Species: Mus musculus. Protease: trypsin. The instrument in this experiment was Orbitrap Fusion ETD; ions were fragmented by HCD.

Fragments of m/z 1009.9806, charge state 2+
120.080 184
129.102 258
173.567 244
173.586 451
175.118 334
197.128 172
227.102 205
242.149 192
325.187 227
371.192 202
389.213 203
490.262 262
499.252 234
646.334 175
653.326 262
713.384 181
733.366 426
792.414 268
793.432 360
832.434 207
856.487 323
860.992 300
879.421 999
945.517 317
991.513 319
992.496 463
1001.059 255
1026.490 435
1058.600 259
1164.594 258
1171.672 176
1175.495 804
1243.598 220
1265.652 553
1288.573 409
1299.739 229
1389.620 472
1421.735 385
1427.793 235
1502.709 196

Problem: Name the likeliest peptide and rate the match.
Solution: ITQSSLTIC[+45.9877]FPEYTGANK
Est. probability: 99%
Close rivals: none found

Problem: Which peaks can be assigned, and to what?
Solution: {"879.421": "y8", "1175.495": "y10", "1389.620": "y12", "1026.490": "y9", "1288.573": "y11", "653.326": "y6", "490.262": "y5", "129.102": "y1-H2O", "499.252": "b5-H2O", "325.187": "b3-H2O", "389.213": "y4", "1502.709": "y13", "120.080": "Imm-F", "713.384": "b7-H2O", "197.128": "b2-H2O"}
Looks chimeric with: QLGPPVQQIILVSPMGVSR/2 at m/z 1010.07, with y1 175.118, b2 242.149, y6 646.334, y7 733.366, y8 832.434, y9 945.517, y10 1058.600, y12 1299.739